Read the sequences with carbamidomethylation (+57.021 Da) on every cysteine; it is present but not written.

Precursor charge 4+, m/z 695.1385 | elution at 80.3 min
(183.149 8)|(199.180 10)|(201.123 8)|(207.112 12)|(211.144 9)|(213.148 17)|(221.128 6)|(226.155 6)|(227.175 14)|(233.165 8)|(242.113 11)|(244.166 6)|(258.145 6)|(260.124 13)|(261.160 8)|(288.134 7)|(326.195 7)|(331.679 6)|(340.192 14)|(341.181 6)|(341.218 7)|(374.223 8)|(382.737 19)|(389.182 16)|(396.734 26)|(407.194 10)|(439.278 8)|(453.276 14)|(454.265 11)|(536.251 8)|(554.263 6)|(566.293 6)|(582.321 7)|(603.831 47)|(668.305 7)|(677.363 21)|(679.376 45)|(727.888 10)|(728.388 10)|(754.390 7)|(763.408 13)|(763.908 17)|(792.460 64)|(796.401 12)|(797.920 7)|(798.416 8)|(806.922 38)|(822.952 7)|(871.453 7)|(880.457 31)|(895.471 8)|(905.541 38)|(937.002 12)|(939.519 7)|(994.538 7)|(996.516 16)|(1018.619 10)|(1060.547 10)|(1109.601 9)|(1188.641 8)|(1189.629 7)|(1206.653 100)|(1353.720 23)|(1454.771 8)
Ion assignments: 1206.653: y10; 792.460: b7; 603.831: y10++; 679.376: b6; 806.922: y14++; 905.541: b8; 880.457: y15++; 396.734: b7++; 1353.720: y11; 677.363: y11++; 763.908: y13++ M+1; 996.516: y8; 389.182: y3-H2O; 340.192: b6++; 453.276: b8++; 227.175: internal-IL; 763.408: y13++; 260.124: internal-SAT; 796.401: y6; 937.002: y16++; 242.113: internal-SAT-H2O; 454.265: b4; 1018.619: b9; 199.180: internal-IL-CO; 407.194: y3; 727.888: y12++; 728.388: y12++ M+1; 211.144: b2; 1109.601: y9; 1454.771: y12; 201.123: internal-TV; 798.416: y14-NH3++; 183.149: a2; 1188.641: y10-H2O; 536.251: y4-H2O; 895.471: y7; 233.165: internal-LF-CO; 261.160: internal-LF; 1189.629: y10-NH3; 797.920: y14-H2O++; 871.453: y15-H2O++; 668.305: y5; 554.263: y4; 331.679: b6-NH3++; 258.145: y2-H2O; 226.155: internal-PK; 341.181: internal-PKD; 566.293: internal-PKDPQ
Candidate sequences:
1. LPKDPQILLFSATFPLTVKNFMEK (firm, 99%)
Formula: C132H209N29O34S
Theoretical neutral mass: 2776.5237 Da
Precursor mass error: +0.4 ppm
Intensity explained: 85%
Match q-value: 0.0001

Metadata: Species of origin: Drosophila melanogaster. Sample details: material: ovary; genotype: transgenic Zucchini-TurboID; treatment: bait: Zucchini-TurboID; extract: streptavidin-enriched biotinylated peptides. Proteolysis was carried out with trypsin. Setup: Orbitrap Eclipse, HCD.